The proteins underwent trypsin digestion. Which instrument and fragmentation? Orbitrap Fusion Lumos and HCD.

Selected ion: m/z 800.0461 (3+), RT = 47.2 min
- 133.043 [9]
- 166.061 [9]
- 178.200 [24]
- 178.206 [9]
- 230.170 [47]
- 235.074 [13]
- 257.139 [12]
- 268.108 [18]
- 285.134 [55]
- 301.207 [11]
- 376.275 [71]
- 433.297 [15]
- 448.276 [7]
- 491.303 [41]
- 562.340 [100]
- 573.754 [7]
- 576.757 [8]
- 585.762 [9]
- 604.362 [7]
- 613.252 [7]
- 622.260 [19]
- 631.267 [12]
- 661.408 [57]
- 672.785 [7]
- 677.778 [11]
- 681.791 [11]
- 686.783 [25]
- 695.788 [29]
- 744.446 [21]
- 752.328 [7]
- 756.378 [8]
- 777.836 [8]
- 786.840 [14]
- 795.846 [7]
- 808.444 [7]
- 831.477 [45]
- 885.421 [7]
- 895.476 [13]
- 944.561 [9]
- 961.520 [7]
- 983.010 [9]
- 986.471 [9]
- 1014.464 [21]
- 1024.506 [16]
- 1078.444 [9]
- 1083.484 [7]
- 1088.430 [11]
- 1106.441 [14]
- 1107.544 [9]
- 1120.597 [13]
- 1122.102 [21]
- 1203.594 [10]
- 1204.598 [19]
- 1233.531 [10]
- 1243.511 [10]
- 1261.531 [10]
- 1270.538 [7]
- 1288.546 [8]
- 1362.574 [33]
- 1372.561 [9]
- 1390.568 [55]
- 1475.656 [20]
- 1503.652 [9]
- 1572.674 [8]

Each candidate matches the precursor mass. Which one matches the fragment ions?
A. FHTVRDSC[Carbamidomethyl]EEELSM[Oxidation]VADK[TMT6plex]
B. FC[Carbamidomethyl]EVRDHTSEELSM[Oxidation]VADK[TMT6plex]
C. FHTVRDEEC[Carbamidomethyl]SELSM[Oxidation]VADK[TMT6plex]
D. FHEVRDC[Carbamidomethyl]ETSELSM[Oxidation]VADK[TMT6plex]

FHTVRDEEC[Carbamidomethyl]SELSM[Oxidation]VADK[TMT6plex], choice C. b and y ions matched in the spectrum: 15 for A, 13 for B, 17 for C and 14 for D.

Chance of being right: 99%
Fragment ions: [(133.043, "C(cam) immonium"), (230.170, "cleaved tag"), (235.074, "internal SM[Oxidation]"), (257.139, "a2"), (285.134, "b2"), (376.275, "y1"), (491.303, "y2"), (562.340, "y3"), (622.260, "b10-H2O^2"), (631.267, "b10^2"), (661.408, "y4"), (686.783, "b11-H2O^2"), (695.788, "b11^2"), (744.446, "y5-CH4SO"), (752.328, "b12^2"), (756.378, "b6"), (786.840, "b13-H2O^2"), (795.846, "b13^2"), (808.444, "y5"), (831.477, "y6-CH4SO"), (885.421, "b7"), (895.476, "y6"), (944.561, "y7-CH4SO"), (986.471, "a8"), (1014.464, "b8"), (1233.531, "a10"), (1243.511, "b10-H2O"), (1261.531, "b10"), (1362.574, "a11"), (1372.561, "b11-H2O"), (1390.568, "b11"), (1475.656, "a12"), (1503.652, "b12"), (1572.674, "b13-H2O")]